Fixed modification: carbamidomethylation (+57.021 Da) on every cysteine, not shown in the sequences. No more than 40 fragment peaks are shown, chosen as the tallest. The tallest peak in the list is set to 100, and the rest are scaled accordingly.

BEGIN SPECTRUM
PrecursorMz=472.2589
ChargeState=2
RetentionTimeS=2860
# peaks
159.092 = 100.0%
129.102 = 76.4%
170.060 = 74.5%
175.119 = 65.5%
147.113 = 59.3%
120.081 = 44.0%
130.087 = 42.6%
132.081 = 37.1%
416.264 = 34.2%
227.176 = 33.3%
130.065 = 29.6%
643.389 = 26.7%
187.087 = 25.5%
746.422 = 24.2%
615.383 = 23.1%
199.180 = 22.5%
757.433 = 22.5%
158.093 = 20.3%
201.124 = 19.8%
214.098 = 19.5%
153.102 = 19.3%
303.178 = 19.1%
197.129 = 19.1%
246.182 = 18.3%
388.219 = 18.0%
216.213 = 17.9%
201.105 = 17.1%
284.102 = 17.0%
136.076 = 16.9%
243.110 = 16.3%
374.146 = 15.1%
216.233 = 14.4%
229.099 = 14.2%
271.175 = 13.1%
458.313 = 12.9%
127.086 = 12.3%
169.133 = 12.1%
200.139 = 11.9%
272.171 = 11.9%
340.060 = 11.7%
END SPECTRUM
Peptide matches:
  WNNLIGAR, probability 99%
Molecular formula: C42H66N14O11
Error: -0.3 ppm
Share of listed intensity explained: 28%
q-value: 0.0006
From protein: Exported protein (PMI2664, B4EY32)
Protein's organism: Proteus mirabilis
Order not fixed by the main ion series: N3-L4, G6-A7
Interpreted peaks: {"y1": 175.119, "y3": 303.178, "y4": 416.264, "y6": 643.389, "y7": 757.433, "y1-NH3": 158.093, "b2-NH3": 284.102, "W immonium": 159.092}

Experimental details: The study's record names Candida albicans and Proteus mirabilis HI4320. Conditions of this sample: strain: HI4320; medium: KBM cell culture medium; treatment: none (unconditioned medium); time: 5 h. Protease for the digest: trypsin. Source instrument: Q Exactive HF.